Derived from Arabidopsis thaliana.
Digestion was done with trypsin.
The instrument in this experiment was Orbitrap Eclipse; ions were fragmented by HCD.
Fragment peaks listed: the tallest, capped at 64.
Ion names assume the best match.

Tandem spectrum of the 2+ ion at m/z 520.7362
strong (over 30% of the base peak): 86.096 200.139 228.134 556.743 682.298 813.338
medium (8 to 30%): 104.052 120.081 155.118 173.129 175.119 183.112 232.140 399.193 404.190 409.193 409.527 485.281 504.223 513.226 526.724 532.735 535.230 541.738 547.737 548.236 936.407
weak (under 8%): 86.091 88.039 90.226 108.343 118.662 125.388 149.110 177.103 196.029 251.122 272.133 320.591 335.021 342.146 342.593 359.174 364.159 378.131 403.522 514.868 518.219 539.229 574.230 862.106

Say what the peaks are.
mz,ion
175.119,y(1) +R
232.140,y(2) +G
404.190,y(4) +GD
535.230,y(5) +M
682.298,y(6) +F
813.338,y(7) +M
228.134,b(2) +NI
359.174,b(3) +M
342.146,b(3)-NH3
200.139,a(2)
86.096,L/I immonium
88.039,D immonium
104.052,M immonium
120.081,F immonium

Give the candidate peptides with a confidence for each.
NIMFMGDGR, probability 0.99

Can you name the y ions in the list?
y1, y2, y4, y5, y6 and y7.

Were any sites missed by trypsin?
No, none.

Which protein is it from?
Pectinesterase/pectinesterase inhibitor 3 (PME3, O49006), residues 331 to 339; the same sequence is also encoded elsewhere (other genes: 3).

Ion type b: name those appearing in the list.
b2 and b3.